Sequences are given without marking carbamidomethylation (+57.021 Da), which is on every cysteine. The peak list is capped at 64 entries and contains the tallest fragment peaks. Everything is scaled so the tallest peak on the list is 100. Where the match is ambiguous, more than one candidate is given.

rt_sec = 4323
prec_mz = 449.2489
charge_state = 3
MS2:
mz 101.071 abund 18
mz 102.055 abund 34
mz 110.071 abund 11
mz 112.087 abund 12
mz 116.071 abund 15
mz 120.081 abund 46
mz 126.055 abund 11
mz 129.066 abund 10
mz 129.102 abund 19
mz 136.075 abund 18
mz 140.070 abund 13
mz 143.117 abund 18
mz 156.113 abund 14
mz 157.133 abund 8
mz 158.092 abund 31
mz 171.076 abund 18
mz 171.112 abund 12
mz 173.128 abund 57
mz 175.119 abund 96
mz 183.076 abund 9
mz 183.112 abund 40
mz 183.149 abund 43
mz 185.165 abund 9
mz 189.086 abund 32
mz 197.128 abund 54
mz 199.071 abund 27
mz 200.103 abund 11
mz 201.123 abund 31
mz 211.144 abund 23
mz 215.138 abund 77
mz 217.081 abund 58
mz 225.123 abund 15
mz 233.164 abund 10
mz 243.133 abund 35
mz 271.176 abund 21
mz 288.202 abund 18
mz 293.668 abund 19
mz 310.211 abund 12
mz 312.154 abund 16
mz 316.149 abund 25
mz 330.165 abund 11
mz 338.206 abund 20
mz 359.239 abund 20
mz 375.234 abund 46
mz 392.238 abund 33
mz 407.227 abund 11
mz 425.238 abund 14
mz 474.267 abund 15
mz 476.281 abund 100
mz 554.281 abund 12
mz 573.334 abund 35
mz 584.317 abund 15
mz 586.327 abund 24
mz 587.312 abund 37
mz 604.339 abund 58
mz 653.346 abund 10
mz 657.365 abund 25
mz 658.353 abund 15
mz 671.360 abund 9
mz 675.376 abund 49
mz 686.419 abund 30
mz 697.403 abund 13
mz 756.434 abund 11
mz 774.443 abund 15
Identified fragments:
  175.119 y1 +R
  288.202 y2 +L
  375.234 y3 +S
  476.281 y4 +T
  604.339 y5 +Q
  675.376 y6 +A
  774.443 y7 +V
  243.133 b2 +EL
  671.360 b6
  158.092 y1-NH3
  271.176 y2-NH3
  586.327 y5-H2O
  587.312 y5-NH3
  293.668 y5-H2O²⁺
  657.365 y6-H2O
  658.353 y6-NH3
  756.434 y7-H2O
  225.123 b2-H2O
  338.206 b3-H2O
  425.238 b4-H2O
  554.281 b5-H2O
  653.346 b6-H2O
  102.055 a1
  215.138 a2
  143.117 internal VA-CO
  171.076 internal TS-H2O
  171.112 internal VA
  173.128 internal LS-CO
  183.112 internal LS-H2O
  189.086 internal TS
  199.071 internal SE-H2O
  200.103 internal AQ
  201.123 internal LS
  217.081 internal SE
  312.154 internal LSE-H2O
  316.149 internal SEV
  330.165 internal LSE
  101.071 immonium Q
  112.087 immonium R-NH3
Putative peptide: ELLSEVAQTSLR
ID confidence: almost certain, 99%
Alternative assignments: none
PTMs: none | Molecular formula: C57H100N16O21 | Intensity explained: 70% | Backbone bonds with an ion: 8 of 11 | Source protein: BMA-CCT-6, isoform a (bma-cct-6, A0A0K0IYN9) | Observed mass: 1344.725 Da | Residues the ladder does not order: E1-L2, L3-E5

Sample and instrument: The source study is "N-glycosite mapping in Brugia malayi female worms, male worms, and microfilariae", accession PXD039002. The sample analysed here came from Brugia malayi. The protease used was trypsin. Fragmentation was carried out by HCD, with Q Exactive as the instrument.